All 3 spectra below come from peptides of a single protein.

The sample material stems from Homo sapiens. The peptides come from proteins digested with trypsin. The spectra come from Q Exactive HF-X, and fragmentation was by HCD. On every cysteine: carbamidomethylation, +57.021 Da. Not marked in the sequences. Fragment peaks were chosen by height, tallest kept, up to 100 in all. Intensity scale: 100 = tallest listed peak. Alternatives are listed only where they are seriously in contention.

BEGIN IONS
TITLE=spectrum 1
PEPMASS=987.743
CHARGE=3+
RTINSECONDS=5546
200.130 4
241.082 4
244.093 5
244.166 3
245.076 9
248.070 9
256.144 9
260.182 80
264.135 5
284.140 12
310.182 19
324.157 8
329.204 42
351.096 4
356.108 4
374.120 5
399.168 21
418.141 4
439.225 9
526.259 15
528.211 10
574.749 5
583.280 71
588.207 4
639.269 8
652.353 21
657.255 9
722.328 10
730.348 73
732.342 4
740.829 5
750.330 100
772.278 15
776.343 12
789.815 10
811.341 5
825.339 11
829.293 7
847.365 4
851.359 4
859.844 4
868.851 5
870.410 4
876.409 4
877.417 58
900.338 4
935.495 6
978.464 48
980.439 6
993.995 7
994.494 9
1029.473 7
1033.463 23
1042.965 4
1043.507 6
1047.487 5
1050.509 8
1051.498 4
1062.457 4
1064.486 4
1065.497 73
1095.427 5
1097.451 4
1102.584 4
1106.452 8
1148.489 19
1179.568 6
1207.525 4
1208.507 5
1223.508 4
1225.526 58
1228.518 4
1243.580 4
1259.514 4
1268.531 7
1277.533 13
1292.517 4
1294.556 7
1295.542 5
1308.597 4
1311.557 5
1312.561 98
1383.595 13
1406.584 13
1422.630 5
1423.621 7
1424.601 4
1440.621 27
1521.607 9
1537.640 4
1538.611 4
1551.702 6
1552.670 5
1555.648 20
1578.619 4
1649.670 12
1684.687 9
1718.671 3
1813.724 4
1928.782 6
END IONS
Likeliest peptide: R(+6)PS(ph)PPEPWDEEDGASCSTFFGSEER(+6)
Confidence in the match: secure, 99%
Peak assignments: 244.093 -> int DGA | 245.076 -> int DE | 248.070 -> int SC | 256.144 -> int PW-CO | 260.182 -> b2 | 284.140 -> int PW | 310.182 -> y2 | 324.157 -> int PPE | 329.204 -> b3-H3PO4 | 356.108 -> int DEE-H2O | 374.120 -> int DEE | 399.168 -> int PWD | 439.225 -> y3 | 526.259 -> y4 | 528.211 -> int EPWD | 574.749 -> b9 2+ | 583.280 -> y5 | 588.207 -> int PS(ph)PPE | 639.269 -> b10 2+ | 652.353 -> b6-H3PO4 | 657.255 -> int PWDEE | 730.348 -> y6 | 740.829 -> b13-H3PO4 2+ | 750.330 -> b6 | 772.278 -> int PWDEED | 776.343 -> b14-H3PO4 2+ | 789.815 -> b13 2+ | 825.339 -> b14 2+ | 859.844 -> b15-H2O 2+ | 868.851 -> b15 2+ | 877.417 -> y7 | 978.464 -> y8 | 1033.463 -> b8 | 1047.487 -> y9-H2O | 1050.509 -> b9-H3PO4 | 1065.497 -> y9 | 1097.451 -> y19-H2O 2+ | 1106.452 -> y19 2+ | 1148.489 -> b9 | 1207.525 -> y10-H2O | 1208.507 -> y10-NH3 | 1225.526 -> y10 | 1259.514 -> b10-H2O | 1277.533 -> b10 | 1294.556 -> y11-H2O | 1295.542 -> y11-NH3 | 1308.597 -> b11-H3PO4 | 1312.561 -> y11 | 1383.595 -> y12 | 1406.584 -> b11 | 1423.621 -> b12-H3PO4 | 1440.621 -> y13 | 1521.607 -> b12 | 1537.640 -> y14-H2O | 1538.611 -> y14-NH3 | 1555.648 -> y14 | 1578.619 -> b13 | 1649.670 -> b14 | 1684.687 -> y15 | 1718.671 -> b15-H2O | 1813.724 -> y16

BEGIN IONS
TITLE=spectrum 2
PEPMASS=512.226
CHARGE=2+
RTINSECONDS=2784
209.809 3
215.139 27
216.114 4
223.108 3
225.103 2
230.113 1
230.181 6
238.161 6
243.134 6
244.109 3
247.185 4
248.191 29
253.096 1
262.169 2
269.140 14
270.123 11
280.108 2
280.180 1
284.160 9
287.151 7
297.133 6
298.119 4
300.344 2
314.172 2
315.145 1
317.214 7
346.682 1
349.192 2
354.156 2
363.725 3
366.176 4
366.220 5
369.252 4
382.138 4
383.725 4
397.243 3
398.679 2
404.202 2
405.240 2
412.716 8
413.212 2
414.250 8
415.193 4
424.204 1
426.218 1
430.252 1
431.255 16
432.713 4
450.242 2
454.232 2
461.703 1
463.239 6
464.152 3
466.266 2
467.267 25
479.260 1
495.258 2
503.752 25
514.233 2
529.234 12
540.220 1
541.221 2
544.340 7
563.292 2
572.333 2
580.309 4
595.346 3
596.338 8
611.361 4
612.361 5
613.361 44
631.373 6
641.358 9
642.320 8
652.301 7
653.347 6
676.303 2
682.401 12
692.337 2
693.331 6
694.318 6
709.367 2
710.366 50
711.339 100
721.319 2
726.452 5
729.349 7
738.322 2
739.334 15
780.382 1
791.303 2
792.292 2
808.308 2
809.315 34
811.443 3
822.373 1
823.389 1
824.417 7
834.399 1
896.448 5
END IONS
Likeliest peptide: TIS(ph)INS(ph)PK(+4)
Confidence in the match: secure, 99%
Peak assignments: 215.139 -> b2 | 230.181 -> y2-H2O | 248.191 -> y2 | 284.160 -> b3-H3PO4 | 317.214 -> y3-H3PO4 | 382.138 -> b3 | 397.243 -> b4-H3PO4 | 412.716 -> y7-H3PO4 2+ | 415.193 -> y3 | 431.255 -> y4-H3PO4 | 461.703 -> y7 2+ | 463.239 -> precursor-H3PO4 2+ | 529.234 -> y4 | 544.340 -> y5-H3PO4 | 642.320 -> y5 | 711.339 -> y6-H3PO4 | 791.303 -> y6-H2O | 792.292 -> y6-NH3 | 809.315 -> y6 | 824.417 -> y7-H3PO4

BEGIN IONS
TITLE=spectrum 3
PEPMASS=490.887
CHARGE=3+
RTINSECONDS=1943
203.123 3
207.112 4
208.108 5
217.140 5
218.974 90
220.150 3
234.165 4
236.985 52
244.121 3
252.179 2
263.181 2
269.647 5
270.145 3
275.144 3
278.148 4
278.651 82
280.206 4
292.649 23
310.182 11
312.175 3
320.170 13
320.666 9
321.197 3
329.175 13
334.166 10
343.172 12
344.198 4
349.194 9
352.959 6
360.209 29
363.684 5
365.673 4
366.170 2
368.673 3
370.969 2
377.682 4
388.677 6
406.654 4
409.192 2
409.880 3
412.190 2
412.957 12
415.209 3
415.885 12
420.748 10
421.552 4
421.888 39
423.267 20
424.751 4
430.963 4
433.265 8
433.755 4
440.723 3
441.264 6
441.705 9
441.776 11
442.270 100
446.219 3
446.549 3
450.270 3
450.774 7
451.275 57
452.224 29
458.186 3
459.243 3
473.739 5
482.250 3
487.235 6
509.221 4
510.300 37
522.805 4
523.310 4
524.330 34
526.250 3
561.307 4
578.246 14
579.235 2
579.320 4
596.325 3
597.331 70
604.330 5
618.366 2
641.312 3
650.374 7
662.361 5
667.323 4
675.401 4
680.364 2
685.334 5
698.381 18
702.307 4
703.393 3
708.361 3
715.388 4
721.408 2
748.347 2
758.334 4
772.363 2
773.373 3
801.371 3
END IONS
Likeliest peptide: GR(+6)ECS(ph)PTSSLER(+6)
Confidence in the match: secure, 99%
Peak assignments: 203.123 -> b2-NH3 | 220.150 -> b2 | 310.182 -> y2 | 321.197 -> a3 | 349.194 -> b3 | 388.677 -> b7-H3PO4 2+ | 423.267 -> y3 | 509.221 -> b4 | 510.300 -> y4 | 578.246 -> b5-H3PO4 | 579.320 -> y5-H2O | 597.331 -> y5 | 680.364 -> y6-H2O | 698.381 -> y6

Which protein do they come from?
PHD and RING finger domain-containing protein 1 (PHRF1, Q9P1Y6).